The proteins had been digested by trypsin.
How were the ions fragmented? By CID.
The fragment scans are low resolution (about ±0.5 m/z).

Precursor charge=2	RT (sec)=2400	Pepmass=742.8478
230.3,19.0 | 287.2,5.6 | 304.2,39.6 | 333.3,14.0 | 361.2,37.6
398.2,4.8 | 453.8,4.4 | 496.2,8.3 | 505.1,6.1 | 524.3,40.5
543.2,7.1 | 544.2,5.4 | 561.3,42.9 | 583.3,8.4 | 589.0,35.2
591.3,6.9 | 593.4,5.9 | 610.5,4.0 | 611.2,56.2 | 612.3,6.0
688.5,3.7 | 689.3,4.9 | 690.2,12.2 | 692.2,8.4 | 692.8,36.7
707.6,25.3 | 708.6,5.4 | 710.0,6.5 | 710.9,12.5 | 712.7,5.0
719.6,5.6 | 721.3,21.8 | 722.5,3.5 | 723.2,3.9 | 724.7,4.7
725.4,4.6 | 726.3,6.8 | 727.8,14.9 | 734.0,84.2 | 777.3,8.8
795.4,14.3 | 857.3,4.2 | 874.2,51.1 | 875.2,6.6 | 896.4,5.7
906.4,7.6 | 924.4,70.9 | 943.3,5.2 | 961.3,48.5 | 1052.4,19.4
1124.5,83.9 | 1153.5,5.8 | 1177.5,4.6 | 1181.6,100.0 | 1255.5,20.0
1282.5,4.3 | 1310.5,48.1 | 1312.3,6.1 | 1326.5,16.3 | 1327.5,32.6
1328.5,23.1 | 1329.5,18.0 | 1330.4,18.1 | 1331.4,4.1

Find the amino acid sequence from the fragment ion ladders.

The precursor m/z of 742.8478 at charge 2+ translates to a neutral mass of 1483.681 Da.

y ladder from the C-terminus, baseline water + proton = 19.018:
y2 304.2: +285.2 = a mass that would fit E + R, or V + W
y4 561.3: +257.1 = a mass that would fit A + W, or C(+57.02) + P, or E + Q, or R + T
y5 690.2: +128.9 = E
y6 777.3: +87.1 = S
y7 874.2: +96.9 = P
y8 961.3: +87.1 = S
y9 1124.5: +163.2 = Y
Subtracting the last y ion from MH+: 360.2 = M with the terminal +229.16

Reading the b ions from the N-terminus, with a proton (1.007) as the start:
b1 361.2: +360.2 = M with the terminal +229.16
b2 524.3: +163.1 = Y
b3 611.2: +86.9 = S
b5 795.4: +184.2 = a mass that would fit A + L/I, or P + S
b6 924.4: +129.0 = E
b7 1052.4: +128.0 = Q
b8 1181.6: +129.2 = E
b9 1310.5: +128.9 = E
From the last b ion to the whole peptide (MH+ - H2O): 156.2 = R

Matched peptide: [+229.1629]-MYSPSEQEER. Calculated mass: 1483.682 Da.

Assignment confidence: firm, 99%
Identified fragments:
mz,ion
1181.6,b8
734.0,precursor-18(2+)
1124.5,y9
924.4,b6
611.2,b3
874.2,y7
961.3,y8
1310.5,b9
561.3,y4
524.3,b2
304.2,y2
361.2,b1
1052.4,b7
795.4,b5
333.3,a1
690.2,y5
777.3,y6
583.3,a3
496.2,a2
906.4,b6-18
543.2,y4-18
875.2,y7 M+1
612.3,b3 M+1
593.4,b3-18
1153.5,a8
896.4,a6
287.2,y2-17
943.3,y8-18
1282.5,a9
857.3,y7-17